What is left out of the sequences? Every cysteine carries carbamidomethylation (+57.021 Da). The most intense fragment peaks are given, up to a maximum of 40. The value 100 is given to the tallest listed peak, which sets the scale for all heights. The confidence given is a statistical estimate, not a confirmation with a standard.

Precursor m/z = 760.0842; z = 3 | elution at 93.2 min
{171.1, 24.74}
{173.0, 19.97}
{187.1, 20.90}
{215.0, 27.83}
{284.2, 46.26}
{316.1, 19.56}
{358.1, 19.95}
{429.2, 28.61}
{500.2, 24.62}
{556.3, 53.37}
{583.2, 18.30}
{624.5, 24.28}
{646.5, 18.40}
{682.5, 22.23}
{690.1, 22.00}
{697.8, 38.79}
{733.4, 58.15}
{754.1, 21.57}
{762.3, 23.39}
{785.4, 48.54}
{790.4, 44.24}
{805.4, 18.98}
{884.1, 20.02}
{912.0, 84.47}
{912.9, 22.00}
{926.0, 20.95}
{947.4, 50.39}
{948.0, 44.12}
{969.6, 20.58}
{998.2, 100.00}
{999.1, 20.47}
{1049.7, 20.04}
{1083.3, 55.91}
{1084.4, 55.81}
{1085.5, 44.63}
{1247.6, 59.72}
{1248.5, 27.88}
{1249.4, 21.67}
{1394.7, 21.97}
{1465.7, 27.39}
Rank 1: LGLTADELAFYDALTKPQAIK
Confidence in the match: secure, 99%
PTMs: none; Explained intensity: 61%; Backbone bonds with an ion: 12 of 20; Source protein: Type I restriction enzyme endonuclease subunit (hsdR, D6GQR3)
Labelled peaks:
| m/z | ion |
|---|---|
| 171.1 | b2+ |
| 284.2 | b3+ |
| 556.3 | y5+ |
| 624.5 | y11++ |
| 646.5 | b12-H2O++ |
| 697.8 | y12++ |
| 733.4 | y13++ |
| 754.1 | precursor-H2O+++ |
| 785.4 | y7+ |
| 790.4 | y14++ |
| 912.0 | y16++ |
| 947.4 | y17++ |
| 969.6 | y9+ |
| 998.2 | y18++ |
| 1083.3 | y20++ |
| 1247.6 | y11+ |
| 1248.5 | y11+ 13C |
| 1394.7 | y12+ |
| 1465.7 | y13+ |

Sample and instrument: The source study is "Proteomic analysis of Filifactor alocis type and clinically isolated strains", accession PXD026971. The sample derives from Filifactor alocis. The sample: material: cells; medium: fastidious anaerobe agar; time: 3 days; extract: tryptic digest (PreOmics iST). The sample was digested using trypsin. Setup: Orbitrap Fusion, HCD. Low-resolution MS/MS; allow 0.5 m/z on fragment masses.